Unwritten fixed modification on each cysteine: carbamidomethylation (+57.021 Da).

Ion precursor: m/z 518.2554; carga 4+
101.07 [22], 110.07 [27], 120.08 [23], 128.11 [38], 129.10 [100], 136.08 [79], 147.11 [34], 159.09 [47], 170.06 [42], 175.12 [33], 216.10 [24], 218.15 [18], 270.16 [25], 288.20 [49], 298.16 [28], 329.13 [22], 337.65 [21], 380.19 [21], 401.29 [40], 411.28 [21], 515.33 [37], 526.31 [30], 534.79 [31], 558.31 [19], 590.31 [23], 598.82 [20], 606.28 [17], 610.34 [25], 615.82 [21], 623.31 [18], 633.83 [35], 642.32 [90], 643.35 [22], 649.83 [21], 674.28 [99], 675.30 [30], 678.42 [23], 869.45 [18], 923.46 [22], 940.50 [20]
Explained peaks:
ion	m/z
y1 +R	175.12
y2 +I	288.20
y3 +I	401.29
y4 +N	515.33
y8^2	534.79
y9^2 +Q	598.82
y10^2 +S	642.32
b5	674.28
b5^2	337.65
b2-NH3	298.16
b5-NH3^2	329.13
int. SQ	216.10
Imm-Q	101.07
Imm-Y	136.08
Imm-W	159.09
Proposed peptide: WKDEDISQKDM(+15.99)YNIIR, probability 99%
Chemical formula: C90H140N24O30S | Calculated mass: 2068.9888 Da | Mass error: +1.8 ppm | Intensity explained: 48% | From protein: Holocytochrome c-type synthase (HCCS, P53701) | Stretches of unproven order: W1-D5, K9-Y12

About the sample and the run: The sample is from Homo sapiens. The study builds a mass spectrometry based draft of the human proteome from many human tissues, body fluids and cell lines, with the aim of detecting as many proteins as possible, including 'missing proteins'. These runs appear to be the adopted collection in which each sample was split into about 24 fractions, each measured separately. For digestion, trypsin was used. Fragmented by HCD.